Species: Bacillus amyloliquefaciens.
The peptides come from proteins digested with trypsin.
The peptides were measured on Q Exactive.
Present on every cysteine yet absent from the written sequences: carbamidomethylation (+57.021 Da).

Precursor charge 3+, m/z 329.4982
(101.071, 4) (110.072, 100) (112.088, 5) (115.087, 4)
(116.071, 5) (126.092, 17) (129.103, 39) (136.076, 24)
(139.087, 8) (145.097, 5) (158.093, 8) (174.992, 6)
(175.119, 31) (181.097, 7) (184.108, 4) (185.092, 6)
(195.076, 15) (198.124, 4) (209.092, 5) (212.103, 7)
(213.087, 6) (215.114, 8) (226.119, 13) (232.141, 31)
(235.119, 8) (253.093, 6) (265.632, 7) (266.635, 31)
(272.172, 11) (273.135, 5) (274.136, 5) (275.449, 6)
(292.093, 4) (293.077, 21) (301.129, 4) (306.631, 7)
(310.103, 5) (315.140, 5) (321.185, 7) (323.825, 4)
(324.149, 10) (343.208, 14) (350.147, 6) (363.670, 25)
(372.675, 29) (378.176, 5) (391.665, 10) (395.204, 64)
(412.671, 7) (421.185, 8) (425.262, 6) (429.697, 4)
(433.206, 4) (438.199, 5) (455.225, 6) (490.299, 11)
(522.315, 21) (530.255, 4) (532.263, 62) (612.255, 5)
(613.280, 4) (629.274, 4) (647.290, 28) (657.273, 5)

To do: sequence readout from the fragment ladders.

The precursor appears at m/z 329.4982 with charge 3+; its neutral mass is 985.473 Da.

Reading from the C-terminal end, the y series starts at water plus a proton (19.018):
y1 175.119: +156.101 = R
y2 232.141: +57.022 = G
y3 395.204: +163.063 = Y
y4 532.263: +137.059 = H
y5 647.290: +115.027 = D
Going from the last y ion to the whole peptide (MH+): 339.19 = a stretch that the mass alone does not identify

Combined: {339.19}DHYGR. These steps give only the mass of each gap.

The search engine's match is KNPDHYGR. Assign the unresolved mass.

339.19 Da is KNP, whose residues add up to 339.191.
The whole peptide comes to 985.473 Da, against 985.473 measured.

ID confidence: confident
Marked peaks:
110.072 imm H
112.088 imm R-NH3
136.076 imm Y
158.093 y1-NH3
175.119 y1
184.108 internal NP-CO
185.092 internal PD-CO
212.103 internal NP
213.087 internal PD
215.114 y2-NH3
226.119 b2-NH3
232.141 y2
253.093 internal DH
266.635 y4++
273.135 internal HY-CO
301.129 internal HY
315.140 y5-H2O++
323.825 precursor-NH3+++
324.149 y5++
350.147 internal PDH
363.670 y6-H2O++
372.675 y6++
378.176 b6++
395.204 y3
421.185 y7-NH3++
429.697 y7++
438.199 b4-NH3
455.225 b4
532.263 y4
629.274 y5-H2O
647.290 y5